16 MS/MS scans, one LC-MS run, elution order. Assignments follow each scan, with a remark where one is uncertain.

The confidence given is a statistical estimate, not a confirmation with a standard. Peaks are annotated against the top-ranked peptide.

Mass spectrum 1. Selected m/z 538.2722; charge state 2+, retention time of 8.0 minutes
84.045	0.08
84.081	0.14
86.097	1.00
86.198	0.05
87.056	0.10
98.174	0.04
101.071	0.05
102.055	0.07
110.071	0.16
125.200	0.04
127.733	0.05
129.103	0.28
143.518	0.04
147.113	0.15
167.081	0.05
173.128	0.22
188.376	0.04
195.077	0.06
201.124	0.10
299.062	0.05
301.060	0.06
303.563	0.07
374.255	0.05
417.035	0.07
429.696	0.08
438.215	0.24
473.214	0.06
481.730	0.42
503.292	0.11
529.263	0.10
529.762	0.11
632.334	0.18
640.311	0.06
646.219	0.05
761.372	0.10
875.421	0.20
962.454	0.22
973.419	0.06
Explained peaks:
y1 +K: 147.113
y3 +RA: 374.255
y4 +E: 503.292
y5 +E: 632.334
y6 +E: 761.372
y7 +N: 875.421
y7^2: 438.215
y8 +S: 962.454
y8^2: 481.730
b2 +IS: 201.124
b7^2: 429.696
y1-18: 129.103
y8-17^2: 473.214
a2: 173.128
prec-18^2: 529.263
prec-17^2: 529.762
imm(E-18): 84.045
imm(K-17): 84.081
imm(L/I): 86.097
imm(N): 87.056
imm(E): 102.055
Likeliest peptide: ISNEEERAK
Match confidence: near certain
Next best: none in contention

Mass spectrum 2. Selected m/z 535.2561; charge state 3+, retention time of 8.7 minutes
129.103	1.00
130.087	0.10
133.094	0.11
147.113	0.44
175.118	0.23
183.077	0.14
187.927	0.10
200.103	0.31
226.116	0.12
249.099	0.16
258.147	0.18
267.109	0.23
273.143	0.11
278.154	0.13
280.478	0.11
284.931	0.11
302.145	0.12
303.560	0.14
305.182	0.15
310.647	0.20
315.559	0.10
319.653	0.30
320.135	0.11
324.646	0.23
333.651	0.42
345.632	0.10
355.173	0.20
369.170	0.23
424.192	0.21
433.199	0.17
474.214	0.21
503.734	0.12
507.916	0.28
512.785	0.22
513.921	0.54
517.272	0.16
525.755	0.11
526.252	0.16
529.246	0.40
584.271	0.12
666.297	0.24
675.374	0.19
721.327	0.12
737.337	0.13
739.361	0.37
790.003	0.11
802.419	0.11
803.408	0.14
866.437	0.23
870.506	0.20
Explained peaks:
y1 +K: 147.113
y3 +GT: 305.182
y7: 739.361
b5: 666.297
b5^2: 333.651
b6 +A: 737.337
b6^2: 369.170
b7^2 +Q: 433.199
y1-18: 129.103
y1-17: 130.087
b5-18^2: 324.646
b7-18^2: 424.192
prec-64^3: 513.921
Likeliest peptide: ENREHAQSLSM(+15.99)GTK
Match confidence: very likely
Next best: none in contention

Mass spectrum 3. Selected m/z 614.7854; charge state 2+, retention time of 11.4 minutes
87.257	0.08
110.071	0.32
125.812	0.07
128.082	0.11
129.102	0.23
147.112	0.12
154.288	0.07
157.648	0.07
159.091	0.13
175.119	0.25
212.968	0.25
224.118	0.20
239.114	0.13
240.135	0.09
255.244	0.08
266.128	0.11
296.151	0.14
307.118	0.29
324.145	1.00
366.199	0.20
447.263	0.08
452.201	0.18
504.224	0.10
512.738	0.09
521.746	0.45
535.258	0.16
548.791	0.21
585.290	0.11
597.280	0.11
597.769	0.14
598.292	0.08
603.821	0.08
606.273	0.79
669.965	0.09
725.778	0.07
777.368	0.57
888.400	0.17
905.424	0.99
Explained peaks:
y1 +R: 175.119
y7: 777.368
y8 +Q: 905.424
y9^2 +H: 521.746
b2 +WH: 324.145
b3 +Q: 452.201
y8-17: 888.400
y9-18^2: 512.738
a2: 296.151
prec-17^2: 606.273
imm(H): 110.071
imm(W): 159.091
Likeliest peptide: WHQGVNC(+71.04)ASR
Match confidence: very likely
Next best: none in contention

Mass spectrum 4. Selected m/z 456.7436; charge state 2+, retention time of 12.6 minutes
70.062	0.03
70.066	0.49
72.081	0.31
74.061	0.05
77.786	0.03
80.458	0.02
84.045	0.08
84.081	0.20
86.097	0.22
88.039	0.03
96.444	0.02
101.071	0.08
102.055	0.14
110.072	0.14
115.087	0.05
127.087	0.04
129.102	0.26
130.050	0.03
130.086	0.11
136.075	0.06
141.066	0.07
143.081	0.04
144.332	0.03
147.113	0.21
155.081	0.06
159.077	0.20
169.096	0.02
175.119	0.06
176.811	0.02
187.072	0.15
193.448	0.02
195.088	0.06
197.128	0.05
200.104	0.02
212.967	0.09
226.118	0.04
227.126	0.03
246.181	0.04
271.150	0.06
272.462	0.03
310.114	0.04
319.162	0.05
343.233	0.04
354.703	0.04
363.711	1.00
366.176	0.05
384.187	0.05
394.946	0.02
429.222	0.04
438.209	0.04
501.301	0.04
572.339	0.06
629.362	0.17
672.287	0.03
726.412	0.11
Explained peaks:
y1 +K: 147.113
y2 +V: 246.181
y3 +P: 343.233
y5 +GT: 501.301
y6 +A: 572.339
y7 +G: 629.362
y8 +P: 726.412
y8^2: 363.711
b2 +GE: 187.072
y1-18: 129.102
y1-17: 130.086
y8-18^2: 354.703
a2: 159.077
int. PG-28: 127.087
int. PG: 155.081
int. PV: 197.128
int. PGA: 226.118
int. PGAGT: 384.187
imm(P): 70.066
imm(V): 72.081
imm(T): 74.061
imm(E-18): 84.045
imm(K-17): 84.081
imm(E): 102.055
Likeliest peptide: GEPGAGTPVK
Match confidence: near certain
Next best: none in contention

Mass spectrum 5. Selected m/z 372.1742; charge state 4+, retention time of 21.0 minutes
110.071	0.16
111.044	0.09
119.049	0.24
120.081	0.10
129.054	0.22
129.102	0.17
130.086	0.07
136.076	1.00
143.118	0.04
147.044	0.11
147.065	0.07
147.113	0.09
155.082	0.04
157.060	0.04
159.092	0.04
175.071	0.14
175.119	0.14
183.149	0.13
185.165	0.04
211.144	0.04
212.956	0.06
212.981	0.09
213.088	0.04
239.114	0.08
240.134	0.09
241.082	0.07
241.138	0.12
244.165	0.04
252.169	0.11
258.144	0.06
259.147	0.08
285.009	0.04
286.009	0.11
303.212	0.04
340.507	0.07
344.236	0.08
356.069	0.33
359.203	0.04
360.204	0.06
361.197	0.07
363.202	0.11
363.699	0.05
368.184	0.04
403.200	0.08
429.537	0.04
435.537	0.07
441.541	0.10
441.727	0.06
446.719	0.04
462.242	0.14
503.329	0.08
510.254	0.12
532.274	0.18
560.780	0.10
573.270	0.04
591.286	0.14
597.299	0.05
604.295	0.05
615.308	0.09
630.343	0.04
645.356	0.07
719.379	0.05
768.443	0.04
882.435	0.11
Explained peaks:
y1 +R: 175.119
y2 +W: 361.197
y3 +T: 462.242
y4 +E: 591.286
y5 +K: 719.379
y6 +Y: 882.435
y6^2: 441.727
y7^2 +H: 510.254
y7^3: 340.507
y8^2 +T: 560.780
y9^2 +S: 604.295
y9^3: 403.200
y10^3 +D: 441.541
y4-18: 573.270
imm(H): 110.071
imm(Y): 136.076
imm(W): 159.092
Likeliest peptide: YDSTHYKETWR
Match confidence: near certain
Next best: none in contention

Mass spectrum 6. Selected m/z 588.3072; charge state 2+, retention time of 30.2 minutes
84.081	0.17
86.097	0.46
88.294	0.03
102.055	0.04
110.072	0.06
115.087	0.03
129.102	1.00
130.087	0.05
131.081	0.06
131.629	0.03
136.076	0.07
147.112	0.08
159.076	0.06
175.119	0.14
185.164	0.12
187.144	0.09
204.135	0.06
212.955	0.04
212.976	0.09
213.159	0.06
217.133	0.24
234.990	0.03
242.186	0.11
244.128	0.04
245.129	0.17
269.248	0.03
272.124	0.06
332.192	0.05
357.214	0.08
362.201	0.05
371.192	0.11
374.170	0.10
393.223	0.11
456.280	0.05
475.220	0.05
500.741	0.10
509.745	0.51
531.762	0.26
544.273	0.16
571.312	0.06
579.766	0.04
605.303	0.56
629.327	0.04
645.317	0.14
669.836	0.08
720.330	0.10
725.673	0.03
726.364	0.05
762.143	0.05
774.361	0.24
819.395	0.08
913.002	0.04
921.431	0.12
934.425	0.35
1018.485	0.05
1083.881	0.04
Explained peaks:
y1 +R: 175.119
y3 +FA: 393.223
y5 +PD: 605.303
y6 +D: 720.330
y7 +V: 819.395
y8 +D: 934.425
y9^2 +K: 531.762
b2 +IK: 242.186
b3 +D: 357.214
b4 +V: 456.280
b5 +D: 571.312
imm(K-17): 84.081
imm(L/I): 86.097
Likeliest peptide: IKDVDPDFAR
Match confidence: near certain
Next best: none in contention
Likely co-fragmented peptide: GTPFETPDQGK, 2+, precursor 588.78. Ions: y1 147.112, b2 159.076, y2 204.135, y3 332.192, y5 544.273, y6 645.317, y7 774.361, y8 921.431, y9 1018.485

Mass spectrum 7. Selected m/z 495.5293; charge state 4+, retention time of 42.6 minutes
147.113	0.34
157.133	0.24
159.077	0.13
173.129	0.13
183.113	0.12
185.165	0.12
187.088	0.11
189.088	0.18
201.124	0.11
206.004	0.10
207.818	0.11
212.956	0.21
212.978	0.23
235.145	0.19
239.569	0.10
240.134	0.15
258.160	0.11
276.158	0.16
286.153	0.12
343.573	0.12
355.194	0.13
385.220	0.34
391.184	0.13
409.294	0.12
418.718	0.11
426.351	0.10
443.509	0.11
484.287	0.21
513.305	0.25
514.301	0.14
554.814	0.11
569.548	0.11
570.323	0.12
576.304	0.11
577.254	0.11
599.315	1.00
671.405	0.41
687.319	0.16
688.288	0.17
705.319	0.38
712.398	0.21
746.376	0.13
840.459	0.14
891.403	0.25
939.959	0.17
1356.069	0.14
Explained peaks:
y1 +K: 147.113
y7: 671.405
y10^2 +PEK: 513.305
y11^2 +N: 570.323
b3 +RLD: 385.220
b4 +V: 484.287
b5 +D: 599.315
b6 +L: 712.398
b7 +Q: 840.459
Likeliest peptide: RLDVDLQNPEKPVSGAIK
Match confidence: very likely
Next best: none in contention

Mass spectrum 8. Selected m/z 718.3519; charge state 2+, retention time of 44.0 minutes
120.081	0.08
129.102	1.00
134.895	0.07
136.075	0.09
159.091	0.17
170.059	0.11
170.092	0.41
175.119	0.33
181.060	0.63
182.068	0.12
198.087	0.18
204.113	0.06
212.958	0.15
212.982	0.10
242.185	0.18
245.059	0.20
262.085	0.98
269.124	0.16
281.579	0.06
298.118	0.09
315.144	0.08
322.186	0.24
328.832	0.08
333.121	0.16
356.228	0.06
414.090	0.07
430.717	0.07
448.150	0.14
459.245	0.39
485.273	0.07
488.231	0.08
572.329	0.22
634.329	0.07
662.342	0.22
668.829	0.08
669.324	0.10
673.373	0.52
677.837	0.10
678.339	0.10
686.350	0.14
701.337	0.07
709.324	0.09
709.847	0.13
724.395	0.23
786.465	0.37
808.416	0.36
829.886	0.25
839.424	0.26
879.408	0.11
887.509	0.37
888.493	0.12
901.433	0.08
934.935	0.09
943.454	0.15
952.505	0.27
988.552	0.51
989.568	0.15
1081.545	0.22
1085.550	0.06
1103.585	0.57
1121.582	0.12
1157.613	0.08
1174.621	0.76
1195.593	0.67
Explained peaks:
y1 +R: 175.119
y2 +F: 322.186
y3 +H: 459.245
y4 +L: 572.329
y5 +T: 673.373
y6 +L: 786.465
y7 +T: 887.509
y8 +T: 988.552
y9 +D: 1103.585
y10 +A: 1174.621
b2 +NM(+15.99): 262.085
b3 +A: 333.121
b4 +D: 448.150
b2-64: 198.087
b2-17: 245.059
b3-64: 269.124
prec-64^2: 686.350
prec-17^2: 709.847
imm(F): 120.081
Likeliest peptide: NM(+15.99)ADTTLTLHFR
Match confidence: near certain
Next best: none in contention
Likely co-fragmented peptide: IKNEIDSTLTFR, 2+, precursor 718.89. Ions: b2 242.185, b3 356.228, b4 485.273, y6 724.395, y7 839.424, y8 952.505, y9 1081.545, y10 1195.593

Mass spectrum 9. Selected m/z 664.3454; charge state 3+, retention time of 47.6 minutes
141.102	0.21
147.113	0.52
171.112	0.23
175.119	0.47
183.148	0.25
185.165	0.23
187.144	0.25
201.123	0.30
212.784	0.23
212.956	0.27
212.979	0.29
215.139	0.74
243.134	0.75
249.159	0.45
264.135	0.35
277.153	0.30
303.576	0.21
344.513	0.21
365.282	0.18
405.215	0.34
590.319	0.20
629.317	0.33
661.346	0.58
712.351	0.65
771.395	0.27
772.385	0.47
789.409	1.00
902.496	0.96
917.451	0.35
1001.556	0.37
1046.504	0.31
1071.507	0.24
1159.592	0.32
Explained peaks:
y1 +K: 147.113
y5: 590.319
y6 +A: 661.346
y7 +Q: 789.409
y8 +I: 902.496
y9 +V: 1001.556
b2 +LE: 243.134
y7-18: 771.395
y7-17: 772.385
b10-18: 1071.507
a2: 215.139
int. LS: 201.123
Likeliest peptide: LELSSM(+15.99)QGQVIQAQDSLK
Match confidence: very likely
Next best: none in contention

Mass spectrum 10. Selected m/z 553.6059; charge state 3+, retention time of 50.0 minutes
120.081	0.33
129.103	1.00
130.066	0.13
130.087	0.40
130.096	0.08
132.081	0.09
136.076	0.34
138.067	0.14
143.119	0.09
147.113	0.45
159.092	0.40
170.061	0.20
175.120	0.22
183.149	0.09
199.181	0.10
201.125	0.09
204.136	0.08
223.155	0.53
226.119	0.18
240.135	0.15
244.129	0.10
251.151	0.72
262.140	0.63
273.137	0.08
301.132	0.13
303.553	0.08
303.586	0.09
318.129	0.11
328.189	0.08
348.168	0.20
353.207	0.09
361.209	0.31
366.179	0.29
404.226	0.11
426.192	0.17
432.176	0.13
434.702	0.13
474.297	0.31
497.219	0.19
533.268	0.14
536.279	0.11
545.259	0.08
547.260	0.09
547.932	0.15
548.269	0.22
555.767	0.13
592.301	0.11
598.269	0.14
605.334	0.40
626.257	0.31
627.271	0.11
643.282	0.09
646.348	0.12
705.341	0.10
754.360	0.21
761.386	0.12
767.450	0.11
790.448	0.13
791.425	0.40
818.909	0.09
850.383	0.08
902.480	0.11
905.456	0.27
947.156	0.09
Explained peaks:
y1 +K: 147.113
y2 +D: 262.140
y3 +V: 361.209
y4 +L: 474.297
y5 +M: 605.334
y6 +W: 791.425
y7 +N: 905.456
y12^2: 761.386
b2 +HL: 251.151
b3 +D: 366.179
b4 +M: 497.219
b5 +E: 626.257
b6 +K: 754.360
b7^2 +N: 434.702
y1-18: 129.103
y1-17: 130.087
y2-18: 244.129
b3-18: 348.168
b7-18: 850.383
b7-17^2: 426.192
a2: 223.155
a5: 598.269
prec-17^3: 547.932
int. NW-28: 273.137
int. NW: 301.132
int. WM: 318.129
int. LVD: 328.189
int. NWML: 545.259
imm(W): 159.092
prec-17^3 isotope: 548.269
Likeliest peptide: HLDMEKNWMLVDK
Match confidence: near certain
Next best: none in contention

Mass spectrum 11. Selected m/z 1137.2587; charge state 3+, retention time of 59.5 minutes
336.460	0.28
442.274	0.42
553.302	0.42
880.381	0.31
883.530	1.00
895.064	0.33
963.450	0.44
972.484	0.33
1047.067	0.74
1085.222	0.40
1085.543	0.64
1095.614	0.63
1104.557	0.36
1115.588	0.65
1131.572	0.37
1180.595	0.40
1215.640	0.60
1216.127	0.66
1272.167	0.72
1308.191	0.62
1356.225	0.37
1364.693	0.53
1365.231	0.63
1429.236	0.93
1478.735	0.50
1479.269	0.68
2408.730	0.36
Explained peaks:
y8: 883.530
y8^2: 442.274
y10 +PD: 1095.614
y21^2: 1047.067
y22^2 +H: 1115.588
y24^2 +AE: 1215.640
y25^2 +L: 1272.167
y27^2 +NA: 1364.693
y28^2 +E: 1429.236
y32^3: 1085.222
b6: 553.302
b12: 1180.595
y27-17^2: 1356.225
b20-17^2: 963.450
prec-17^3: 1131.572
Likeliest peptide: VGPAEVENALAEHPAVAESAVVSSPDPVRGEVVK
Match confidence: toss-up
Next best: none in contention

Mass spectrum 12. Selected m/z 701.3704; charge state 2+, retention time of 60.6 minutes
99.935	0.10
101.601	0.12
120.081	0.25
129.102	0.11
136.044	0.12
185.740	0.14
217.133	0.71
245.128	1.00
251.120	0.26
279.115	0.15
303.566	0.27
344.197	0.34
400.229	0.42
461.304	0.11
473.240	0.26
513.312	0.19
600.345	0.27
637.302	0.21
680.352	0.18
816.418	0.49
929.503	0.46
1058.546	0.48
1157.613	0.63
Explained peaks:
y4: 400.229
y5 +L: 513.312
y6 +S: 600.345
y8 +DT: 816.418
y9 +L: 929.503
y10 +E: 1058.546
y11 +V: 1157.613
b2 +PF: 245.128
b3 +V: 344.197
b4 +E: 473.240
a2: 217.133
imm(F): 120.081
Likeliest peptide: PFVELDTSLPAGR
Match confidence: near certain
Next best: none in contention

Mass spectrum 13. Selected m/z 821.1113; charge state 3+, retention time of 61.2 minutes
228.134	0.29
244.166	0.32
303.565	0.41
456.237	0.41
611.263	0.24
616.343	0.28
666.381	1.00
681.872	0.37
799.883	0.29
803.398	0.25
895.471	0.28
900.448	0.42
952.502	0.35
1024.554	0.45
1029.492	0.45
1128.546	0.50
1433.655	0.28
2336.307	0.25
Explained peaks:
y2 +PK: 244.166
y6: 666.381
y9 +TGA: 895.471
y10 +G: 952.502
b8^2: 456.237
b9 +I: 1024.554
b13^2: 681.872
int. LN: 228.134
Likeliest peptide: VKLNDGHFIPALGFGTGAPPEVPK
Match confidence: very likely
Next best: none in contention

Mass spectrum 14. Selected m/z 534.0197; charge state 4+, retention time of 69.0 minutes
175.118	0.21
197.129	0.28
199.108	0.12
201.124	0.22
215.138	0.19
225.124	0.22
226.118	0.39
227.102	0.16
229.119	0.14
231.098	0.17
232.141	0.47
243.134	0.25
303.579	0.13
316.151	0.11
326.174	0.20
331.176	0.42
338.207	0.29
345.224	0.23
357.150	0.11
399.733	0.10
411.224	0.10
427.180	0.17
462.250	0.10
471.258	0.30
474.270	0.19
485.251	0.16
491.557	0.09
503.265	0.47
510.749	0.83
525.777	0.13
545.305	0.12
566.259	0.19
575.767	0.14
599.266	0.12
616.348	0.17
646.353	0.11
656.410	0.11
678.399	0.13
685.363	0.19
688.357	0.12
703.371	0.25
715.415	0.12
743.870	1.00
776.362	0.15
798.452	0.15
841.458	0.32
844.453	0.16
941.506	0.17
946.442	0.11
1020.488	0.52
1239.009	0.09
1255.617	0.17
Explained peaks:
y1 +R: 175.118
y3 +AV: 345.224
y4 +E: 474.270
y5 +A: 545.305
y6 +T: 646.353
y7 +G: 703.371
b2 +VE: 229.119
b3 +S: 316.151
y7-18: 685.363
y8-18: 798.452
a2: 201.124
Likeliest peptide: VESSALELTEEELGTAEAVR
Match confidence: very likely
Next best: none in contention

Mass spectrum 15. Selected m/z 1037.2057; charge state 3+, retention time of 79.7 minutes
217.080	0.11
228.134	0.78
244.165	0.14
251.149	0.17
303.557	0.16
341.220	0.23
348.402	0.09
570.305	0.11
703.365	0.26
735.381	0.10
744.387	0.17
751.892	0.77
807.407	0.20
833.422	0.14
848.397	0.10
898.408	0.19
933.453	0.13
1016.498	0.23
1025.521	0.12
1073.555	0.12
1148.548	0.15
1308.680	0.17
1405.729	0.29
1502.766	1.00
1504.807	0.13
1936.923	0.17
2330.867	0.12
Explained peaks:
y7: 898.408
y11: 1308.680
y12 +P: 1405.729
y12^2: 703.365
y13 +P: 1502.766
y13^2: 751.892
y16^2 +SFE: 933.453
y17 +A: 1936.923
y18^2 +L: 1025.521
b2 +VQ: 228.134
b3 +L: 341.220
y14-18^2: 807.407
y18-18^2: 1016.498
int. IH: 251.149
Likeliest peptide: VQLASADYLVLASFEPPPVTIHQWNDAK
Match confidence: very likely
Next best: none in contention

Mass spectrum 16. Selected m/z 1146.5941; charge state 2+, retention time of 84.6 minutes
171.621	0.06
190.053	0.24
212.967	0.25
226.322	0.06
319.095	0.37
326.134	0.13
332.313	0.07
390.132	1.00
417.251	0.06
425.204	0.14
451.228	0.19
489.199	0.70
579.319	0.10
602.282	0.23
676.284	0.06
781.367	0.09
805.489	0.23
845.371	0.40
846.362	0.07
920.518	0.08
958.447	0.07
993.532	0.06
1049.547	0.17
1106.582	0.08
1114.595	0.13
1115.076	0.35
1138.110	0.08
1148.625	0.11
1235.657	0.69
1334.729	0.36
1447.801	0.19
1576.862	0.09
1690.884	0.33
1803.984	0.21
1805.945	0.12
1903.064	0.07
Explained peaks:
y3 +FER: 451.228
y4 +K: 579.319
y6 +LL: 805.489
y7 +D: 920.518
y8 +E: 1049.547
y9 +V: 1148.625
y10 +S: 1235.657
y11 +V: 1334.729
y12 +L: 1447.801
y13 +E: 1576.862
y14 +N: 1690.884
y15 +L: 1803.984
y16 +V: 1903.064
b1 +(+42.01)-M(+15.99): 190.053
b2 +E: 319.095
b3 +A: 390.132
b4 +V: 489.199
b5 +L: 602.282
b7 +NE: 845.371
b8 +L: 958.447
b3-64: 326.134
b4-64: 425.204
b7-64: 781.367
prec-64^2: 1114.595
Likeliest peptide: (+42.01)-M(+15.99)EAVLNELVSVEDLLKFER
Match confidence: near certain
Next best: none in contention

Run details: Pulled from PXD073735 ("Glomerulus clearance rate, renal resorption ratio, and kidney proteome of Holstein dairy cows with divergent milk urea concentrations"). Species of origin: Bos taurus. Recorded for this sample: strain: German Holstein; material: kidney cortex and medulla; medium: total mixed ration, 15% crude protein. Proteolytic enzyme: trypsin. Measurements were performed with Q Exactive HF as the instrument.